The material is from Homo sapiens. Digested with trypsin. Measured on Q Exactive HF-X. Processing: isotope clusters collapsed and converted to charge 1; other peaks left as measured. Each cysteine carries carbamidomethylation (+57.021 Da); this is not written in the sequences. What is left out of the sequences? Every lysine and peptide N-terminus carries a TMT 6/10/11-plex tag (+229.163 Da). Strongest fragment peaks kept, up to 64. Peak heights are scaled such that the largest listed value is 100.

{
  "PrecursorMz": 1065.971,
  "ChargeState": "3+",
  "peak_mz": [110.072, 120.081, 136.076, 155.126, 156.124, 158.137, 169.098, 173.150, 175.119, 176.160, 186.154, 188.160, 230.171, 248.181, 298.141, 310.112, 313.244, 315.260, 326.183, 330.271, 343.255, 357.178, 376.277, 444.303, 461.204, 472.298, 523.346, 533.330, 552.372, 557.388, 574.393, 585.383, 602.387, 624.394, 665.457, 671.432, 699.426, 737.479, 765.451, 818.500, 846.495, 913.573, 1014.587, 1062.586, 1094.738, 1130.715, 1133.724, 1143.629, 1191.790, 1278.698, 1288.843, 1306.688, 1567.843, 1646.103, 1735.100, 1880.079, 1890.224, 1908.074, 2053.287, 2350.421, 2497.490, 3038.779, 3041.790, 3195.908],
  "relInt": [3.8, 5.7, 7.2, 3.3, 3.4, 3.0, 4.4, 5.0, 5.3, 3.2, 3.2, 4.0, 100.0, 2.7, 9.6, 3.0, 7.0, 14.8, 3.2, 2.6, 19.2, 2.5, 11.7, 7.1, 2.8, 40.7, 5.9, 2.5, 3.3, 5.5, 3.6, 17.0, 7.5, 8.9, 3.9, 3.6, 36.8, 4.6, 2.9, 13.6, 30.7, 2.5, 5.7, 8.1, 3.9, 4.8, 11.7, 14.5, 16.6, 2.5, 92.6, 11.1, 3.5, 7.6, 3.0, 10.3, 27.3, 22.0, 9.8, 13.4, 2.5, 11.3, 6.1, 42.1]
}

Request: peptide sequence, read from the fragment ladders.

The precursor appears at m/z 1065.971 with charge 3+; its neutral mass is 3194.891 Da.

We read the y series from the C-terminus, starting from water plus a proton (19.018):
y1 376.277: +357.259 = K(+229.16)
y2 523.346: +147.069 = F
y3 624.394: +101.048 = T
y4 737.479: +113.085 = L/I
y5 1094.738: +357.259 = K(+229.16)
y6 1191.790: +97.052 = P
y7 1288.843: +97.053 = P
y8 1646.103: +357.260 = K(+229.16)
y10 1890.224: +244.121 = a gap (could be F + P, or L/I + M, in either order)
y11 2053.287: +163.063 = Y
y? 2350.421: +297.134 = a gap of unknown composition
y? 2497.490: +147.069 = F
MH+ - last y ion: 698.41 = a gap of unknown composition

b series, read from the N-terminus, beginning at a proton (1.007):
b1 343.255: +342.248 = L/I with the terminal +229.16
b2 472.298: +129.043 = E
b3 585.383: +113.085 = L/I
b4 699.426: +114.043 = N
b5 846.495: +147.069 = F
b7 1014.587: +168.092 = a gap (could be A + P, in either order)
b8 1143.629: +129.042 = E
b9 1306.688: +163.059 = Y
b? 1908.074: +601.386 = a gap of unknown composition

Result: LELNF<168.092>EY<244.121>KPPKLTFK, incomplete where a mass is shown. Any L could be I.

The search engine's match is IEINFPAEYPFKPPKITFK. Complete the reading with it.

168.092 = PA (calculated 168.090)
244.121 = PF (calculated 244.121)
Whole peptide: calculated 3194.892 Da, measured 3194.891.

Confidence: 0.99
Marked peaks:
  120.081 imm(F)
  136.076 imm(Y)
  169.098 internal PA
  230.171 cleaved tag
  298.141 internal PAE
  315.260 a1
  343.255 b1
  357.178 internal EIN
  376.277 y1
  444.303 a2
  461.204 internal PAEY
  472.298 b2
  523.346 y2
  552.372 internal KPP
  557.388 a3
  585.383 b3
  602.387 internal PFK
  624.394 y3
  665.457 internal PPKI
  671.432 a4
  699.426 b4
  737.479 y4
  765.451 internal YPFK
  818.500 a5
  846.495 b5
  913.573 internal PPKITF
  1014.587 b7
  1094.738 y5
  1143.629 b8
  1191.790 y6
  1278.698 a9
  1288.843 y7
  1306.688 b9
  1646.103 y8
  1880.079 a12
  1890.224 y10
  1908.074 b12
  2053.287 y11
  2350.421 y14
  2497.490 y15
  3195.908 p